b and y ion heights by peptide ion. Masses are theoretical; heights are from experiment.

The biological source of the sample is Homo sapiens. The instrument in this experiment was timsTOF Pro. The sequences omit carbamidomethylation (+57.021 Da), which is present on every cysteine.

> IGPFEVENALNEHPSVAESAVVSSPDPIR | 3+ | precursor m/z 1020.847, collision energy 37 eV
1209.598;100.0 <y(23)^2>
867.428;74.8 <b(16)^2>
772.388;73.3 <b(7)>
597.336;69.6 <y(5)>
544.277;65.9 <b(5)>
771.400;62.2 <y(7)>
874.452;53.3 <y(17)^2>
1323.654;53.3 <y(25)^2>
684.367;47.4 <y(6)>
870.468;20.7 <y(8)>
643.345;6.7 <b(6)>
1259.133;6.7 <y(24)^2>

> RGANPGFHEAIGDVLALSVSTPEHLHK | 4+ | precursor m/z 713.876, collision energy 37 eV
661.815;100.0 <b(13)^2>
519.249;65.8 <b(10)^2>
711.350;62.1 <b(14)^2>
767.892;53.5 <b(15)^2>
575.791;52.1 <b(11)^2>
716.401;44.6 <y(13)^2>
837.411;43.1 <b(8)>
431.233;40.5 <y(7)^2>
483.731;39.4 <b(9)^2>
1322.624;37.9 <b(13)>
567.799;34.2 <y(10)^2>
604.302;33.8 <b(12)^2>
624.341;27.5 <y(11)^2>
1318.711;26.4 <y(12)>
534.315;23.8 <y(4)>
861.458;23.4 <y(7)>
903.468;21.2 <b(18)^2>
419.209;20.4 <b(8)^2>
700.353;20.4 <b(7)>
1037.491;20.1 <b(10)>
553.284;18.6 <b(6)>
1047.558;17.1 <y(9)>
1134.590;17.1 <y(10)>
948.490;16.7 <y(8)>
803.410;10.4 <b(16)^2>
859.952;9.3 <b(17)^2>
760.410;5.2 <y(6)>

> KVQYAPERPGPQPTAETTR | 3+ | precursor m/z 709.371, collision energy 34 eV
949.971;100.0 <y(17)^2>
768.892;95.1 <y(14)^2>
676.359;77.4 <b(12)^2>
999.506;72.6 <y(18)^2>
1000.506;53.1 <y(9)>
775.394;51.8 <y(7)>
804.410;43.4 <y(15)^2>
356.229;41.2 <b(3)>
885.942;40.7 <y(16)^2>
678.342;38.9 <y(6)>
655.844;33.2 <y(12)^2>
590.330;30.5 <b(5)>
1154.580;24.3 <y(11)>
903.453;10.6 <y(8)>

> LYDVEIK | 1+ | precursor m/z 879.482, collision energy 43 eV
491.250;100.0 <b(4)>
620.293;91.4 <b(5)>
733.377;84.6 <b(6)>
392.182;74.0 <b(3)>
766.398;62.5 <y(6)>
488.308;59.6 <y(4)>
389.239;53.9 <y(3)>
603.335;35.6 <y(5)>

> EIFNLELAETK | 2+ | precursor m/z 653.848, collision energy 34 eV
243.134;100.0 <b(2)>
248.160;83.5 <y(2)>
917.494;73.2 <y(8)>
1064.562;69.6 <y(9)>
377.203;51.6 <y(3)>
690.367;50.0 <y(6)>
504.245;49.5 <b(4)>
390.202;44.3 <b(3)>
561.324;43.3 <y(5)>
448.240;41.2 <y(4)>
617.329;27.8 <b(5)>
1177.646;26.8 <y(10)>
1059.536;23.2 <b(9)>
803.451;21.1 <y(7)>

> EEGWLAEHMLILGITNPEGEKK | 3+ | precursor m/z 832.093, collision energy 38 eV
740.369;100.0 <b(13)^2>
502.193;94.4 <b(4)>
590.314;57.0 <y(5)>
615.277;54.6 <b(5)>
542.232;52.6 <b(9)^2>
536.785;49.8 <y(10)^2>
1309.625;49.8 <b(11)>
902.458;45.8 <y(8)>
461.272;42.2 <y(4)>
1196.541;41.0 <b(10)>
476.712;40.6 <b(8)^2>
598.774;38.6 <b(10)^2>
1072.563;35.4 <y(10)>
940.501;33.1 <y(17)^2>
1118.593;33.1 <y(20)^2>
316.114;31.5 <b(3)>
801.410;31.5 <y(7)>
706.411;28.7 <y(13)^2>
1185.647;28.3 <y(11)>
1090.083;26.3 <y(19)^2>
686.314;25.5 <b(6)>
687.367;21.1 <y(6)>
997.043;18.3 <y(18)^2>
1015.542;17.9 <y(9)>

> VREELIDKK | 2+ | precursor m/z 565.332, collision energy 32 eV
983.552;100.0 <b(8)>
385.219;81.2 <b(3)>
627.346;59.7 <b(5)>
503.319;49.3 <y(4)>
855.457;46.8 <b(7)>
514.262;42.8 <b(4)>
740.430;42.8 <b(6)>

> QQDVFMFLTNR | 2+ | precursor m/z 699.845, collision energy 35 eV
928.471;100.0 <y(7)>
781.403;70.3 <y(6)>
650.362;55.2 <y(5)>
503.294;52.6 <y(4)>
1270.625;52.6 <y(10)>
1142.566;47.4 <y(9)>
1027.539;42.7 <y(8)>
618.288;41.7 <b(5)>
257.124;37.0 <b(2)>
390.210;32.8 <y(3)>
749.329;28.1 <b(6)>
372.151;11.5 <b(3)>

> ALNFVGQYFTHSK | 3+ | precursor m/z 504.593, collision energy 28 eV
664.325;100.0 <y(11)^2>
1066.532;90.1 <y(9)>
782.383;87.3 <y(6)>
472.251;71.8 <y(4)>
455.725;55.6 <y(7)^2>
446.240;47.9 <b(4)>
619.320;38.7 <y(5)>
371.204;31.7 <y(3)>
967.463;31.7 <y(8)>
1213.600;24.6 <y(10)>

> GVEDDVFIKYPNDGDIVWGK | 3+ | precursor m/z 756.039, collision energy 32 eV
615.262;100.0 <b(6)>
826.428;89.9 <y(14)^2>
516.194;68.8 <b(5)>
550.772;66.8 <y(10)^2>
875.962;64.8 <y(15)^2>
990.989;63.8 <y(17)^2>
774.414;59.3 <y(7)>
696.351;56.3 <y(12)^2>
489.282;49.8 <y(4)>
762.330;45.2 <b(7)>
746.851;44.2 <b(13)^2>
1055.510;43.2 <y(18)^2>
632.304;41.7 <y(11)^2>
401.167;40.2 <b(4)>
1391.695;38.2 <y(12)>
1100.537;37.2 <y(10)>
752.893;35.2 <y(13)^2>
602.366;31.7 <y(5)>
875.415;31.7 <b(8)>
933.475;29.2 <y(16)^2>
1166.573;29.2 <b(10)>
1003.509;27.1 <b(9)>
390.214;25.6 <y(3)>
1003.484;25.1 <y(9)>
1263.600;24.6 <y(11)>
889.418;24.1 <b(16)^2>
1492.695;4.5 <b(13)>

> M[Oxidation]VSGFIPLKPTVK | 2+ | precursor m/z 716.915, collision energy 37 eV
895.598;100.0 <y(8)>
538.233;97.7 <b(5)>
1099.687;91.4 <y(10)>
334.143;72.5 <b(3)>
444.282;68.5 <y(4)>
572.377;65.3 <y(5)>
1186.719;59.9 <y(11)>
391.165;58.3 <b(4)>
247.111;57.5 <b(2)>
651.317;52.7 <b(6)>
782.513;35.4 <y(7)>
1042.666;17.3 <y(9)>